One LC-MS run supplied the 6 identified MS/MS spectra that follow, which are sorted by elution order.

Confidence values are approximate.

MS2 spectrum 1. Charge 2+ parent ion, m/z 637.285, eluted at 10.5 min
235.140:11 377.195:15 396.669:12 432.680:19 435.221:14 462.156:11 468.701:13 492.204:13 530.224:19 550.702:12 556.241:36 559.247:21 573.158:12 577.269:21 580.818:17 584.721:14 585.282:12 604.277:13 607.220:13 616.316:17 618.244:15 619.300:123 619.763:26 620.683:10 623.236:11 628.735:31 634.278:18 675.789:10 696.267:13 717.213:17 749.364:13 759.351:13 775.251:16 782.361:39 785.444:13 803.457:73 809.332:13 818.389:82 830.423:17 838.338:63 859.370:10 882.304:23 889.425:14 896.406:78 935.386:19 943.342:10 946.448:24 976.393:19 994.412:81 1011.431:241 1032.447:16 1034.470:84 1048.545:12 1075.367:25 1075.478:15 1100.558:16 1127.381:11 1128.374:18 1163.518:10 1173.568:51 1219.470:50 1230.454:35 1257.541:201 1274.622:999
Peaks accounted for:
a2 235.14
b4 492.20
y6 619.30
y7 782.36
y8 896.41
y9-NH3 994.41
y9 1011.43
Sequence: YVDNYGNATEK (confidence 90%)

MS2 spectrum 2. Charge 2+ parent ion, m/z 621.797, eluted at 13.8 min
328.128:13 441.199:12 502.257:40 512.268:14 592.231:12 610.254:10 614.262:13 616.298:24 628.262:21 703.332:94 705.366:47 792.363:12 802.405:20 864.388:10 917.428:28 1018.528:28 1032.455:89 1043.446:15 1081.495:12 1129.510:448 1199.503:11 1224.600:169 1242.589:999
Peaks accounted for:
b4 441.20
y4 502.26
y5 616.30
y6 703.33
y7 802.41
y8 917.43
y9 1032.46
y10 1129.51
p 1242.59
Sequence: IPDDVSNPETR (confidence 99%)

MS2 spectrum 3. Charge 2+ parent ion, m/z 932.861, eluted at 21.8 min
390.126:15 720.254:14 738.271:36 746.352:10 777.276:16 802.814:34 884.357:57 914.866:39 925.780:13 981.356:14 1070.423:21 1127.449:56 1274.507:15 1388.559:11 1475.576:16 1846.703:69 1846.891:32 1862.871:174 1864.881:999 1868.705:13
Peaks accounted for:
b3 390.13
b7-H2O 720.25
b7 738.27
b8-H2O 777.28
y16++ 802.81
y8 884.36
b10 981.36
y10 1070.42
y11 1127.45
y12 1274.51
y14 1388.56
y15 1475.58
Sequence: EMESGGFGGEGSDEDFSK (confidence 90%)

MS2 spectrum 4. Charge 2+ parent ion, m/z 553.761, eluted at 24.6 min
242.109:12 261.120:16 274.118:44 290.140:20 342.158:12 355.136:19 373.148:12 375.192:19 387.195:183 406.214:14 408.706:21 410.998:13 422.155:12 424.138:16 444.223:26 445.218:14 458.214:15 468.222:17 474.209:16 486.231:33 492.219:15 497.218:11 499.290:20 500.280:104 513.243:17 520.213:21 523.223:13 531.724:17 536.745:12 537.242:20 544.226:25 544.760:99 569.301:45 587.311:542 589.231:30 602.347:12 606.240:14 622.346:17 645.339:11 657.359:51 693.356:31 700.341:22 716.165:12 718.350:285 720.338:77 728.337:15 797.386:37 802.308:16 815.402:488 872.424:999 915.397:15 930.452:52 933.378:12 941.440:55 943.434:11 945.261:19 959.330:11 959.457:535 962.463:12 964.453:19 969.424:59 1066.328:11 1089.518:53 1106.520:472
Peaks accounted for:
b3-H2O 274.12
y3 387.20
y4 500.28
p-H2O++ 544.76
y5-H2O 569.30
y5 587.31
y6-H2O 700.34
y6 718.35
b7 720.34
y7-H2O 797.39
y7 815.40
y8 872.42
y9-H2O 941.44
y9 959.46
p 1106.52
Sequence: FSGPMSLPDR (confidence 99%)

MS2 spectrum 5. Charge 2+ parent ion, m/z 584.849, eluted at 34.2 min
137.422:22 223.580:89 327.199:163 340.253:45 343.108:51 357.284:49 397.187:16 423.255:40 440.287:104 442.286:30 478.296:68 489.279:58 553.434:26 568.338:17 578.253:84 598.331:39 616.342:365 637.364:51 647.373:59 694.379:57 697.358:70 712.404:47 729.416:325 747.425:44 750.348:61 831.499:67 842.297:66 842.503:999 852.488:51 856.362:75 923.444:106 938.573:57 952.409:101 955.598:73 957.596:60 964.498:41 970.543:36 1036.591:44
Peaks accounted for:
b3 327.20
b4-NH3 423.26
b4 440.29
y8++ 478.30
y5-H2O 598.33
y5 616.34
y6-NH3 712.40
y6 729.42
y7 842.50
y8-NH3 938.57
y8 955.60
Sequence: VNILLQAIER (confidence 90%)

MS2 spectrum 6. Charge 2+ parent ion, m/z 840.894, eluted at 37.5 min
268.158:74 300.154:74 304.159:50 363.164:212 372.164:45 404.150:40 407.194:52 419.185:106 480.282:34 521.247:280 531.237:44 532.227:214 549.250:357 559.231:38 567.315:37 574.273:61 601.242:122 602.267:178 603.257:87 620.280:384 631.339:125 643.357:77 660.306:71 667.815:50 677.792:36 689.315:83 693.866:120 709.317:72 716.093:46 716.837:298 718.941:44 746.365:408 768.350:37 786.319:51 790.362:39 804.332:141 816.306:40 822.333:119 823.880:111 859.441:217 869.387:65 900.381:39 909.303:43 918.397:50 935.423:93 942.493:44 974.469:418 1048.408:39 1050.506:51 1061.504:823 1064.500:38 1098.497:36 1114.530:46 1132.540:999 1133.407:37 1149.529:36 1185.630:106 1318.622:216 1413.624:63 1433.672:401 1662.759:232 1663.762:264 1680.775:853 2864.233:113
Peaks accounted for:
y2 304.16
b3 363.16
internal-NWA 372.16
y3 419.19
a4 521.25
b4-H2O 531.24
b4-NH3 532.23
b4 549.25
b5-H2O 602.27
b5-NH3 603.26
b5 620.28
y5 631.34
y12++ 716.84
y6 746.37
y13++ 790.36
b7-H2O 804.33
b7 822.33
y7 859.44
b8-NH3 918.40
b8 935.42
y8 974.47
y9 1061.50
y10-H2O 1114.53
y10 1132.54
b10 1149.53
y11 1318.62
p 1680.78
Sequence: TFNWASDIDVLDER (confidence 99%)

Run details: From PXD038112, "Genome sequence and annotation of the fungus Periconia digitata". The analysed material came from Periconia digitata. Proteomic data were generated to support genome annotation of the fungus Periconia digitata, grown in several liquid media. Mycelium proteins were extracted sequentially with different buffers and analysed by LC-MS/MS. Conditions of this sample: strain: Y3 (CNCM I-4278); material: mycelium. Proteins were cut into peptides with trypsin. Run on timsTOF Pro.